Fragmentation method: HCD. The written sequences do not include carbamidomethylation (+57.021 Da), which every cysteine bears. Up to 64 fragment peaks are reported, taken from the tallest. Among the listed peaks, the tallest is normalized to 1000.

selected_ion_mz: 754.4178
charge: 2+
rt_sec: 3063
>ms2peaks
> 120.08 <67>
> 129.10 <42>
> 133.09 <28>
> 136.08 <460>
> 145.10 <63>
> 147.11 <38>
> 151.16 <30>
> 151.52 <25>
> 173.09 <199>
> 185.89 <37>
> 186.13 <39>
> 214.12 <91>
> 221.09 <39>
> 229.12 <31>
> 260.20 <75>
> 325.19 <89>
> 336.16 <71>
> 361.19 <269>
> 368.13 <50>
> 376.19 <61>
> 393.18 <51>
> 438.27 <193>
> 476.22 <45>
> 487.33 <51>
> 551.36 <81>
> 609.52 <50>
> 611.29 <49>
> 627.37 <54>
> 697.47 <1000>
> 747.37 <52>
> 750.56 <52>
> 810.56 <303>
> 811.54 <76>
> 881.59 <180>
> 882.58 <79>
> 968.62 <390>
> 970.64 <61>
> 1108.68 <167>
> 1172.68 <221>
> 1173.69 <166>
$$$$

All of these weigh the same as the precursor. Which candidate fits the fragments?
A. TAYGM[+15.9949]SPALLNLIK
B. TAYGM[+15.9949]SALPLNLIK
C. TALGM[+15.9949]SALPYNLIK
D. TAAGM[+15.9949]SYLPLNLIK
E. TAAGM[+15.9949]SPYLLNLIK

TAYGM[+15.9949]SALPLNLIK, option B. The number of matched b and y ions is 9 for A, 11 for B, 4 for C, 6 for D and 4 for E.

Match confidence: almost certain, 99%
Fragment matches:
697.47,y6
136.08,imm. Y
968.62,y9
810.56,y7
1172.68,y11
173.09,b2
438.27,LPLN internal
881.59,y8
1108.68,y11-CH4SO
325.19,PLN internal
551.36,PLNLI internal
260.20,y2
336.16,b3
145.10,a2
393.18,b4
487.33,y4
368.13,YGM[+15.9949] internal
476.22,b5-CH4SO
129.10,y1-H2O
221.09,YG internal
147.11,y1